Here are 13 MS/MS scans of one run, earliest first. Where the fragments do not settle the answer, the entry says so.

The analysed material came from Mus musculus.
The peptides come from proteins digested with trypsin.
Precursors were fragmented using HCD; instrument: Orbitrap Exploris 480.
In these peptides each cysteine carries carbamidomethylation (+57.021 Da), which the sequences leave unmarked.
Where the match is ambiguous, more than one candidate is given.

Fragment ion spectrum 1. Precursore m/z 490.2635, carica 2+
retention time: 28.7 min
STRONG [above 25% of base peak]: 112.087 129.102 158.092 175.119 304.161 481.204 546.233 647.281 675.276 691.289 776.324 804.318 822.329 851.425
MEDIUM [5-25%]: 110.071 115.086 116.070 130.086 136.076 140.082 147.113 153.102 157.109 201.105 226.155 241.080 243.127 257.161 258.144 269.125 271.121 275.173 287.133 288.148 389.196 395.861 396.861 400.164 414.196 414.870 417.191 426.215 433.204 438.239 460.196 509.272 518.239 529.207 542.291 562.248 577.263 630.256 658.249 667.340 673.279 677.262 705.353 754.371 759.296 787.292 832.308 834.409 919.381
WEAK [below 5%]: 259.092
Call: KPSSAAYQK - high
Precursor error: -1.0 ppm
From protein: Syndecan-2 (Sdc2, P43407)
Taxon: Mus musculus
Fragment assignments: 147.113: y1 | 275.173: y2 | 438.239: y3 | 509.272: y4 | 667.340: y6 | 754.371: y7 | 851.425: y8 | 426.215: y8^2+ | 226.155: b2 | 542.291: b6 | 705.353: b7 | 129.102: y1-H2O | 130.086: y1-NH3 | 257.161: y2-H2O | 258.144: y2-NH3 | 136.076: immonium Y
Looks chimeric with: RMEEEER (2+), giving 175.119: y1 | 288.148: b2 | 304.161: y2 | 417.191: b3 | 433.204: y3 | 546.233: b4 | 562.248: y4 | 675.276: b5 | 691.289: y5 | 804.318: b6 | 822.329: y6

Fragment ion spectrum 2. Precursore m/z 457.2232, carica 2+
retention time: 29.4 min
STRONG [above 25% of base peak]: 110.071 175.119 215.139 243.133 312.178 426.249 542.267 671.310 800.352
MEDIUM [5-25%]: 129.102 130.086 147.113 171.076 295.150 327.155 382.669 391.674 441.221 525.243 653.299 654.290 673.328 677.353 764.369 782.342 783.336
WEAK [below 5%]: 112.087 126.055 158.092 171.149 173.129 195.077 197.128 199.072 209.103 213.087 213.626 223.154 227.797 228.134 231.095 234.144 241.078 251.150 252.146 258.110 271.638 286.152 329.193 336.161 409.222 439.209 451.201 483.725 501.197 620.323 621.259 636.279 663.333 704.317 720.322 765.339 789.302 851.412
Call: LEETEHR - very high
Precursor error: +1.9 ppm
From protein: Probable ATP-dependent RNA helicase DDX10 (Ddx10, Q80Y44)
Taxon: Mus musculus
Fragment assignments: 175.119: y1 | 312.178: y2 | 441.221: y3 | 542.267: y4 | 271.638: y4^2+ | 671.310: y5 | 336.161: y5^2+ | 800.352: y6 | 243.133: b2 | 158.092: y1-NH3 | 295.150: y2-NH3 | 525.243: y4-NH3 | 653.299: y5-H2O | 654.290: y5-NH3 | 327.155: y5-H2O^2+ | 782.342: y6-H2O | 391.674: y6-H2O^2+ | 215.139: a2 | 213.087: int. ET-H2O | 231.095: int. ET | 110.071: immonium H | 112.087: immonium R-NH3

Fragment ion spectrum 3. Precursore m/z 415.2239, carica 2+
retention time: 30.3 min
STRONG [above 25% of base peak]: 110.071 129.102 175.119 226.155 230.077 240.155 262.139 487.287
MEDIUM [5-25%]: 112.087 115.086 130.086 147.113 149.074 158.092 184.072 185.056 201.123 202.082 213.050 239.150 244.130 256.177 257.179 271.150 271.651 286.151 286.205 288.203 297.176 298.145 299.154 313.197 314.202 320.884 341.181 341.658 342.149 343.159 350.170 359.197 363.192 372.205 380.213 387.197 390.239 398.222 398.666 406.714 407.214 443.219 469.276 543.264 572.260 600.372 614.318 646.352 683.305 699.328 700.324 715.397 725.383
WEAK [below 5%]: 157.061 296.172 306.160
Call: NDIPKDK - very high
Precursor error: -1.1 ppm
From protein: Lactoylglutathione lyase (Glo1, Q9CPU0)
Taxon: Mus musculus
Fragment assignments: 147.113: y1 | 262.139: y2 | 487.287: y4 | 600.372: y5 | 715.397: y6 | 230.077: b2 | 343.159: b3 | 129.102: y1-H2O | 130.086: y1-NH3 | 244.130: y2-H2O | 469.276: y4-H2O | 213.050: b2-NH3 | 202.082: a2 | 406.714: parent-NH3^2+ | 341.181: int. PKD

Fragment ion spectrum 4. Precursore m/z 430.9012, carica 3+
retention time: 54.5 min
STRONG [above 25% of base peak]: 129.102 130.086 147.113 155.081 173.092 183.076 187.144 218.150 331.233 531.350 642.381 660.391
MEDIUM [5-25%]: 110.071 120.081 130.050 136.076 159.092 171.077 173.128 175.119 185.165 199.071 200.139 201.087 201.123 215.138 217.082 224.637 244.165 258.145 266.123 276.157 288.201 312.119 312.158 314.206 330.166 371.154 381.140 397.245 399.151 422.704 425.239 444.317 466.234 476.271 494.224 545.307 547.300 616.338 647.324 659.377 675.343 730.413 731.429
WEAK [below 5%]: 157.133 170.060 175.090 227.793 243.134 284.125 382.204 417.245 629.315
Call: HQPLAQAQELR - high
Precursor error: -1.7 ppm
From protein: Reduced folate transporter (Slc19a1, P41438)
Taxon: Mus musculus
Fragment assignments: 175.119: y1 | 288.201: y2 | 417.245: y3 | 545.307: y4 | 616.338: y5 | 266.123: b2 | 476.271: b4 | 547.300: b5 | 110.071: immonium H
Looks chimeric with: EAESLIAK (2+), giving 147.113: y1 | 201.087: b2 | 218.150: y2 | 331.233: y3 | 444.317: y4 | 531.350: y5 | 660.391: y6 | 731.429: y7

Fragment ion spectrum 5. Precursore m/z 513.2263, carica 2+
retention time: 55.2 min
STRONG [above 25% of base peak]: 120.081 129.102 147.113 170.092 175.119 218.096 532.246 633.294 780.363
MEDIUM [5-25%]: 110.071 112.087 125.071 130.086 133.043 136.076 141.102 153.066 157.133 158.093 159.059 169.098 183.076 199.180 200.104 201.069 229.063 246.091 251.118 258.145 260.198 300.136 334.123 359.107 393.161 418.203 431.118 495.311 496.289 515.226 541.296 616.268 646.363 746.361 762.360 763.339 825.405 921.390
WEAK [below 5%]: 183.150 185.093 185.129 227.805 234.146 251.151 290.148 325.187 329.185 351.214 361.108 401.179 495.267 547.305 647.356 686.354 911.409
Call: NMFTNQDR - very high
Precursor error: -1.5 ppm
From protein: Peptidyl-prolyl cis-trans isomerase FKBP9 (Fkbp9, Q9Z247)
Taxon: Mus musculus
Fragment assignments: 175.119: y1 | 290.148: y2 | 418.203: y3 | 532.246: y4 | 633.294: y5 | 780.363: y6 | 911.409: y7 | 246.091: b2 | 393.161: b3 | 158.093: y1-NH3 | 401.179: y3-NH3 | 515.226: y4-NH3 | 616.268: y5-NH3 | 762.360: y6-H2O | 763.339: y6-NH3 | 229.063: b2-NH3 | 218.096: a2 | 112.087: immonium R-NH3 | 120.081: immonium F

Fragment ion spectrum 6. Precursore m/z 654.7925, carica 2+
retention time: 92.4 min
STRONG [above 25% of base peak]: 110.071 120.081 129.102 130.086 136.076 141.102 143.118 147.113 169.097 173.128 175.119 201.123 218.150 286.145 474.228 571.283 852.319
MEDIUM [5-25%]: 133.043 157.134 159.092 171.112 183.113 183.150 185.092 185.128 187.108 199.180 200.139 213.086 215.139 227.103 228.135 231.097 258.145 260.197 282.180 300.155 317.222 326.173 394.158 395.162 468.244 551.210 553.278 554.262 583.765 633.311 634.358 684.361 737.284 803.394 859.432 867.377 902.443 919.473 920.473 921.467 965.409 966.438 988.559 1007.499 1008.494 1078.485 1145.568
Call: ETLIDWCDEK - very high
Precursor error: +0.1 ppm
From protein: Gephyrin (Gphn, Q8BUV3)
Taxon: Mus musculus
Fragment assignments: 147.113: y1 | 551.210: y4 | 737.284: y5 | 852.319: y6 | 965.409: y7 | 1078.485: y8 | 231.097: b2 | 129.102: y1-H2O | 130.086: y1-NH3 | 258.145: y2-H2O | 213.086: b2-H2O | 326.173: b3-H2O | 133.043: immonium C(cam) | 159.092: immonium W

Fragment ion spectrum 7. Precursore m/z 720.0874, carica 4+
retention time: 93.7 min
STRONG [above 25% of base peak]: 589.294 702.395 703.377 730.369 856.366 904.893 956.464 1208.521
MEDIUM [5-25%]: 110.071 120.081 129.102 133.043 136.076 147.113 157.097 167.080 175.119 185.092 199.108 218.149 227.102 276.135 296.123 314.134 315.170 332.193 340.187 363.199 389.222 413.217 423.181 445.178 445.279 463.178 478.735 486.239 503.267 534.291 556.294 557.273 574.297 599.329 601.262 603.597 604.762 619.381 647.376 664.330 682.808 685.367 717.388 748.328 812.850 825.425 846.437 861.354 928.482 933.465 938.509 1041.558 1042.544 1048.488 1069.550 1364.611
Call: MPGHPPLPEIPSEMGVCDSEKPESTR - very high
Precursor error: +2.2 ppm
From protein: Golgi-specific brefeldin A-resistance guanine nucleotide exchange factor 1 (Gbf1, Q6DFZ1)
Taxon: Mus musculus
Fragment assignments: 175.119: y1 | 363.199: y3 | 589.294: y5 | 717.388: y6 | 846.437: y7 | 933.465: y8 | 1048.488: y9 | 1208.521: y10 | 604.762: y10^2+ | 1364.611: y12 | 682.808: y12^2+ | 748.328: y13^2+ | 812.850: y14^2+ | 856.366: y15^2+ | 904.893: y16^2+ | 603.597: y16^3+ | 423.181: b4 | 730.369: b7 | 956.464: b9 | 478.735: b9^2+ | 1069.550: b10 | 1041.558: a10 | 129.102: int. GV-CO | 157.097: int. GV | 167.080: int. PS-H2O | 185.092: int. PS | 199.108: int. PE-CO | 227.102: int. PE | 296.123: int. PSE-H2O | 314.134: int. PSE | 340.187: int. LPE | 445.178: int. PSEM | 534.291: int. PPLPE | 599.329: int. PGHPPL | 601.262: int. PSEMGV | 647.376: int. PPLPEI | 110.071: immonium H | 133.043: immonium C(cam)

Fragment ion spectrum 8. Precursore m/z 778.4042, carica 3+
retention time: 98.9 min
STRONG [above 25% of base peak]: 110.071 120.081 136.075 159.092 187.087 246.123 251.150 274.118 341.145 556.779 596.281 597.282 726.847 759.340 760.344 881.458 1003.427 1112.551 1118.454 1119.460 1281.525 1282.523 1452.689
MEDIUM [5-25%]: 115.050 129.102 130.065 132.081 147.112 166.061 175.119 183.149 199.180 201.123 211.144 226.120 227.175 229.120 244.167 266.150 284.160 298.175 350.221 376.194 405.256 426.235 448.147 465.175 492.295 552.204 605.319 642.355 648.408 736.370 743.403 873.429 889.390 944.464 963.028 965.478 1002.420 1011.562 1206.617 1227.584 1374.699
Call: LPSVAAVGSVPQDPAAHMSITER - high
Precursor error: +2.7 ppm
From protein: Lipopolysaccharide-responsive and beige-like anchor protein (Lrba, E9Q3Y4)
Taxon: Mus musculus
Fragment assignments: 175.119: y1 | 605.319: y5 | 736.370: y6 | 873.429: y7 | 944.464: y8 | 1112.551: y10 | 556.779: y10^2+ | 1227.584: y11 | 1452.689: y13 | 726.847: y13^2+ | 211.144: b2 | 298.175: b3 | 183.149: a2 | 266.150: int. PSV-H2O | 284.160: int. PSV | 341.145: int. PQD | 426.235: int. PSVAA | 110.071: immonium H

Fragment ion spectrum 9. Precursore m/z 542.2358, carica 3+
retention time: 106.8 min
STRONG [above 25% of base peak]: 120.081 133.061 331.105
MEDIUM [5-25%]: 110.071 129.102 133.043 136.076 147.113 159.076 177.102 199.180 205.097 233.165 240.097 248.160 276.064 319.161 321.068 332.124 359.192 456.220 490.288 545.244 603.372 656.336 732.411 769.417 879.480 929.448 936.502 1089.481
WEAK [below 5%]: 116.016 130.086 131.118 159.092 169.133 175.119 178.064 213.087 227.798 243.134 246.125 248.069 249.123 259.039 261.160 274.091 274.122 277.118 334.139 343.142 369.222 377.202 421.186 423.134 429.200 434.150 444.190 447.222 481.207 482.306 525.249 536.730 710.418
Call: DCFICCILSHGDK - very high
Precursor error: +0.7 ppm
From protein: Caspase-8 (Casp8, O89110)
Taxon: Mus musculus
Fragment assignments: 147.113: y1 | 319.161: y3 | 456.220: y4 | 656.336: y6 | 769.417: y7 | 929.448: y8 | 1089.481: y9 | 545.244: y9^2+ | 276.064: b2 | 423.134: b3 | 129.102: y1-H2O | 130.086: y1-NH3 | 536.730: y9-NH3^2+ | 248.069: a2 | 233.165: int. FI-CO | 246.125: int. IC-CO | 261.160: int. FI | 274.122: int. IC | 321.068: int. CC | 434.150: int. ICC | 110.071: immonium H | 120.081: immonium F | 133.043: immonium C(cam)
Looks chimeric with: FGFEIIETK (2+), giving 205.097: b2 | 248.160: y2 | 377.202: y3 | 481.207: b4 | 490.288: y4 | 603.372: y5 | 732.411: y6 | 879.480: y7 | 936.502: y8

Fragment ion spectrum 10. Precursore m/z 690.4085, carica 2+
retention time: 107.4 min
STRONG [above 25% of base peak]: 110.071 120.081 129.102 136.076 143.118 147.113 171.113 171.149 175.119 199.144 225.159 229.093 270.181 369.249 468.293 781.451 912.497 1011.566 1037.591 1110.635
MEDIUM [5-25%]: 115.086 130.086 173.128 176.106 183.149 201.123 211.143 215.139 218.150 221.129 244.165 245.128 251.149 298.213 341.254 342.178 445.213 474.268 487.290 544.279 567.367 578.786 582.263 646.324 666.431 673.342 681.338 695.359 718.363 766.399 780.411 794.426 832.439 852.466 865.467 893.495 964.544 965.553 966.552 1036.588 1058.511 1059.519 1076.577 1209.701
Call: VAVVVMDVVHLAK - very high
Precursor error: +1.3 ppm
From protein: RRP12-like protein (Rrp12, Q6P5B0)
Taxon: Mus musculus
Fragment assignments: 147.113: y1 | 218.150: y2 | 468.293: y4 | 666.431: y6 | 781.451: y7 | 912.497: y8 | 1011.566: y9 | 1110.635: y10 | 1209.701: y11 | 171.113: b2 | 270.181: b3 | 369.249: b4 | 129.102: y1-H2O | 130.086: y1-NH3 | 201.123: y2-NH3 | 143.118: a2 | 341.254: a4 | 171.149: int. VV-CO | 199.144: int. VV | 251.149: int. HL | 298.213: int. VVV | 445.213: int. VVMD | 110.071: immonium H

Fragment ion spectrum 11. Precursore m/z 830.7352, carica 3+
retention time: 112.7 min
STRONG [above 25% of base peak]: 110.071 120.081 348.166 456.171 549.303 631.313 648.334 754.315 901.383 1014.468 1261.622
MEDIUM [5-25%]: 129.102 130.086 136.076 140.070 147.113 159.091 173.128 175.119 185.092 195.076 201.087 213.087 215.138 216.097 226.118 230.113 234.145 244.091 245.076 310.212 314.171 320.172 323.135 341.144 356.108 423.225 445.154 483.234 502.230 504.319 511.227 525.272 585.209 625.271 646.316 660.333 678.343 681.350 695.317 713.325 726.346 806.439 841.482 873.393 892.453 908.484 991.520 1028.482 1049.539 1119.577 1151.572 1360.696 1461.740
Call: ETQDEAELLTVPDGWKEPAFSK - high
Precursor error: -5.0 ppm
From protein: KRR1 small subunit processome component homolog (Krr1, Q8BGA5)
Taxon: Mus musculus
Fragment assignments: 147.113: y1 | 234.145: y2 | 549.303: y5 | 678.343: y6 | 806.439: y7 | 1049.539: y9 | 525.272: y9^2+ | 1261.622: y11 | 631.313: y11^2+ | 1360.696: y12 | 1461.740: y13 | 129.102: y1-H2O | 130.086: y1-NH3 | 660.333: y6-H2O | 213.087: b2-H2O | 341.144: b3-H2O | 456.171: b4-H2O | 585.209: b5-H2O | 314.171: int. AEL | 445.154: int. DEAE | 713.325: int. PDGWKE | 120.081: immonium F | 159.091: immonium W

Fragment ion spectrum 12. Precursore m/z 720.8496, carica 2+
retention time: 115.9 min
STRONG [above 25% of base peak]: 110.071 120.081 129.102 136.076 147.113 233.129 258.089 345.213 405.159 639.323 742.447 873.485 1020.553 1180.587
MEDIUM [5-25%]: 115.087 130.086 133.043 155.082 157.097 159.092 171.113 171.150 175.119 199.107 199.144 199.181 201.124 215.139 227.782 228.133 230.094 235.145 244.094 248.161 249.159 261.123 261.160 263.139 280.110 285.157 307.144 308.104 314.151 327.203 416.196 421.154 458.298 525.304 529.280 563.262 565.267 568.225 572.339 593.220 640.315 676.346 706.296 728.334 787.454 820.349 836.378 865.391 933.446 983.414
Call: YPCFMGINIPTK - high
Precursor error: -6.6 ppm
From protein: Amidophosphoribosyltransferase (Ppat, Q8CIH9)
Taxon: Mus musculus
Fragment assignments: 147.113: y1 | 248.161: y2 | 345.213: y3 | 458.298: y4 | 572.339: y5 | 742.447: y7 | 873.485: y8 | 1020.553: y9 | 1180.587: y10 | 639.323: y11^2+ | 261.123: b2 | 421.154: b3 | 568.225: b4 | 983.414: b8 | 129.102: y1-H2O | 130.086: y1-NH3 | 327.203: y3-H2O | 233.129: a2 | 171.113: int. GI | 199.107: int. PT | 228.133: int. IN | 230.094: int. PC-CO | 258.089: int. PC | 280.110: int. CF-CO | 285.157: int. GIN | 308.104: int. CF | 405.159: int. PCF | 416.196: int. MGIN | 593.220: int. PCFMG | 120.081: immonium F | 133.043: immonium C(cam) | 136.076: immonium Y

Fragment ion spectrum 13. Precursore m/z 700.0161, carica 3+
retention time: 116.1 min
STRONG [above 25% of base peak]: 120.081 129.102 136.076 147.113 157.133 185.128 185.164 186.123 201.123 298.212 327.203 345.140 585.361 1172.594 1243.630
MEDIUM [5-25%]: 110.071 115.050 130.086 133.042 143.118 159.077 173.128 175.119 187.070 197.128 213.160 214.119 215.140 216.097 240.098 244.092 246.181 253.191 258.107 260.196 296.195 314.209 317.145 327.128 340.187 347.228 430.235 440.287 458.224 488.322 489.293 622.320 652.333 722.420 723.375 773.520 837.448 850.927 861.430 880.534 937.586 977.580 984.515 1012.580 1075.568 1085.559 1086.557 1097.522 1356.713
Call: VDVGGSEPASLSYLAFEGATK - low
Fragment assignments: 147.113: y1 | 652.333: y6 | 723.375: y7 | 1086.557: y10 | 129.102: y1-H2O | 130.086: y1-NH3 | 120.081: immonium F | 136.076: immonium Y